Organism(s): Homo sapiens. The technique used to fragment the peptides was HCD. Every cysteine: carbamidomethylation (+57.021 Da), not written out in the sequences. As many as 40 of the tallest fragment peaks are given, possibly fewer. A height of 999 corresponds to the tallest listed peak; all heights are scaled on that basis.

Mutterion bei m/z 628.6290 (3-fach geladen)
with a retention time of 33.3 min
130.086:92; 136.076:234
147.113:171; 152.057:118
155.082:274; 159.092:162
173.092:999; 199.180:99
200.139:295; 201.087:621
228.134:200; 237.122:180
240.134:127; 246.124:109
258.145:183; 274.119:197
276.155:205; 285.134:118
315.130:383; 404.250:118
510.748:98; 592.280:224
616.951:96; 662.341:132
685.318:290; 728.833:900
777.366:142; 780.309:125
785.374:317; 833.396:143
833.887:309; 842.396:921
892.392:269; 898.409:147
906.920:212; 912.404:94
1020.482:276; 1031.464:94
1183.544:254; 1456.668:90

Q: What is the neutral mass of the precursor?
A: The calculation (m/z − 1.00728) × 3 returns 1882.865 Da.

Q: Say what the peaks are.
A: 130.086: y1-NH3, 136.076: imm. Y, 147.113: y1, 159.092: imm. W, 173.092: a2, 200.139: int NL-CO, 201.087: b2, 228.134: int NL, 246.124: int SW-CO, 258.145: y2-H2O, 274.119: int SW, 276.155: y2, 315.130: b3, 404.250: y3, 510.748: y8²⁺, 592.280: y9²⁺, 662.341: y5, 685.318: y10²⁺, 728.833: y11²⁺, 777.366: y6, 785.374: y12²⁺, 833.396: y13-H2O²⁺, 833.887: y13-NH3²⁺, 842.396: y13²⁺, 892.392: y7, 898.409: y14-NH3²⁺, 906.920: y14²⁺, 1020.482: y8, 1183.544: y9, 1456.668: y11

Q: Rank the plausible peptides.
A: AENLSWYKDDEEKEK (0.99)

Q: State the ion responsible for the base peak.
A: The peak at m/z 173.092 is the ion a2, which here means the first 2 residues (AE), charge 1+, minus CO.

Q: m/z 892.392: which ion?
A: The peak at m/z 892.392 is y7: the last 7 residues (DDEEKEK), charge 1+.

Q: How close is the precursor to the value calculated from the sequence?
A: The m/z should be 628.6268 in theory, so the error is +3.5 ppm.